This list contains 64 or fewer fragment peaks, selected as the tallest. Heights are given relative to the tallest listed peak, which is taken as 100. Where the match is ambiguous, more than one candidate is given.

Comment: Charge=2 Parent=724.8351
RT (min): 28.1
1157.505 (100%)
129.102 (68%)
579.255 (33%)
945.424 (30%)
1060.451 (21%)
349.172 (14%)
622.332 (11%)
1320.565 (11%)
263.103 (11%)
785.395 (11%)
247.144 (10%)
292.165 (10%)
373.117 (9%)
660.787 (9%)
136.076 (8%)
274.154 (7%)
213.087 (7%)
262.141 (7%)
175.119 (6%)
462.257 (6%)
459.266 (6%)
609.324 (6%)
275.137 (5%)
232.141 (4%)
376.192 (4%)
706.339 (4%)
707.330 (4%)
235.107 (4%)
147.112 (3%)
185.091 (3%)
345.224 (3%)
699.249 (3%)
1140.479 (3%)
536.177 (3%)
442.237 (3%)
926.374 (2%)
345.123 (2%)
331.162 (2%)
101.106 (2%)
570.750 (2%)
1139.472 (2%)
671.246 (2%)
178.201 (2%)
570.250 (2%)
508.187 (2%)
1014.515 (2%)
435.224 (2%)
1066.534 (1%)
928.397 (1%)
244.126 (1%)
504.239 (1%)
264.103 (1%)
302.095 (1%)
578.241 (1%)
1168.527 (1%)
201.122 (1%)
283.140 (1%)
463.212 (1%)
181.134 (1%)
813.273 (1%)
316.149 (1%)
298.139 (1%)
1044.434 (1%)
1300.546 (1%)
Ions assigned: 101.106 [a(1)], 136.076 [immonium Y], 175.119 [y(1)], 185.091 [int. PD-CO], 213.087 [int. PD], 232.141 [y(2)], 274.154 [b(2)-H2O], 275.137 [b(2)-NH3], 292.165 [b(2)], 345.224 [y(3)], 373.117 [int. PDC[Carbamidomethyl]], 442.237 [y(4)-NH3], 459.266 [y(4)], 504.239 [b(4)], 536.177 [int. YPDC[Carbamidomethyl]], 570.250 [y(9)-H2O++], 570.750 [y(9)-H2O++ M+1], 579.255 [y(9)++], 622.332 [y(5)], 660.787 [y(10)++], 785.395 [y(6)], 928.397 [y(7)-NH3], 945.424 [y(7)], 1060.451 [y(8)], 1140.479 [y(9)-NH3], 1157.505 [y(9)], 1320.565 [y(10)]
Peptide matches: {"KYPDC[Carbamidomethyl]YYNLGR": "99%"}
Mods: carbamidomethylation on C5 | Theoretical neutral mass: 1447.6554 Da | Mass error: +0.1 ppm | Observed mass: 1447.656 Da

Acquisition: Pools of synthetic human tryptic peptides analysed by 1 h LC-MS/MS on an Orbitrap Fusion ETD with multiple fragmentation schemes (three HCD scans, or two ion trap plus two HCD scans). Sample details: run type: standard. How were the ions fragmented? By HCD. Origin: chemical peptide synthesis.